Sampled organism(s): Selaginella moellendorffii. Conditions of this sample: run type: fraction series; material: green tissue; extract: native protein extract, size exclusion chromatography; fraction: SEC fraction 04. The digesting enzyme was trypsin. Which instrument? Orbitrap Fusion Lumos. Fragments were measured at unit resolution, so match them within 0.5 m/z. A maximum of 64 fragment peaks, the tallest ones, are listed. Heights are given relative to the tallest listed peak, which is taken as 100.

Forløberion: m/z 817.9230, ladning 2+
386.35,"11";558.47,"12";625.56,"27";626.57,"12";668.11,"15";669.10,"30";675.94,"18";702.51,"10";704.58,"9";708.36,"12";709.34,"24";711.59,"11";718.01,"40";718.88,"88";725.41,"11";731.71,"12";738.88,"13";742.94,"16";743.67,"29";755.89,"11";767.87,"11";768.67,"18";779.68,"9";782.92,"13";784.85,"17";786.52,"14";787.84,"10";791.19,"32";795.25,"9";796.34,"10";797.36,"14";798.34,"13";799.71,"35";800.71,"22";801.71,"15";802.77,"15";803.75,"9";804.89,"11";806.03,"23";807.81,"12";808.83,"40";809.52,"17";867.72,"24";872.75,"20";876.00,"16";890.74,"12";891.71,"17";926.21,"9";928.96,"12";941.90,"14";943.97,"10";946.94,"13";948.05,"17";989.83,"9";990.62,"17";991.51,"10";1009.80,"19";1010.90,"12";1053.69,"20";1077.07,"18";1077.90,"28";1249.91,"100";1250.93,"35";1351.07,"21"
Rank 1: GQVTPVWYNMLAQK 90%
Modifications: none
Chemical formula: C75H115N19O20S
Theoretical neutral mass: 1633.8286 Da
Share of listed intensity explained: 23%
Bonds covered: 4 of 13
Precursor neutral mass: 1633.831 Da
Peak annotations: y10 (1249.91) | p-H2O²⁺ (808.83) | y10 13C (1250.93) | y10²⁺ (625.56) | y7 (867.72) | y8 (1053.69) | b7 (768.67) | b4 (386.35) | y6 (704.58)